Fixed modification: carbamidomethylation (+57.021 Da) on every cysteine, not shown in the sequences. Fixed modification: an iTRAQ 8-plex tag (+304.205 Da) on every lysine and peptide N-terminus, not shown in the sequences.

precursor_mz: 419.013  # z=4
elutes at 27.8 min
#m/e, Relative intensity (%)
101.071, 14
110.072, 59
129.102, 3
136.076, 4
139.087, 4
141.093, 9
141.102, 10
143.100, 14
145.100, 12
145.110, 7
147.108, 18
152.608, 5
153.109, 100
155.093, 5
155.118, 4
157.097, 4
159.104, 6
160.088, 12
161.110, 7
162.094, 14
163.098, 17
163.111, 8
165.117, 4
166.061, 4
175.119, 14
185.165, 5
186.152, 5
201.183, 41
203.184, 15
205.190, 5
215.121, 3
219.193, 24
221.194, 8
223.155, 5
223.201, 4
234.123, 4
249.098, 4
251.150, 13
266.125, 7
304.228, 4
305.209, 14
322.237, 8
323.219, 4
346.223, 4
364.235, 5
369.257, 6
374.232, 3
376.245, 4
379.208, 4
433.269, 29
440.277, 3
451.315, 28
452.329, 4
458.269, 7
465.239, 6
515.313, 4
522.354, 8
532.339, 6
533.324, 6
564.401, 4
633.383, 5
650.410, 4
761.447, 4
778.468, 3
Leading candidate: QVLLHQQAK (99%)
Calculated mass: 1672.0245 Da | Matched intensity: 29% | Cleavages seen: 7 of 8 | From protein: Lactotransferrin (LTF, P02788) | Residues: 630-638 | Order not shown by the fragments: none
Peak identities: 101.071 -> immonium Q | 110.072 -> immonium H | 305.209 -> cleaved tag | 364.235 -> internal-LLH | 379.208 -> internal-LHQ | 433.269 -> b1 | 451.315 -> y1 | 458.269 -> y5^2 | 515.313 -> b2-NH3 | 522.354 -> y2 | 532.339 -> b2 | 633.383 -> y3-NH3 | 650.410 -> y3 | 761.447 -> y4-NH3 | 778.468 -> y4

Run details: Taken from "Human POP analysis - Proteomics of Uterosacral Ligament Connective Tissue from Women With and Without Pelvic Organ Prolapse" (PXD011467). The specimen is from Homo sapiens. The proteins were cleaved with trypsin. The peptides were measured on Q Exactive.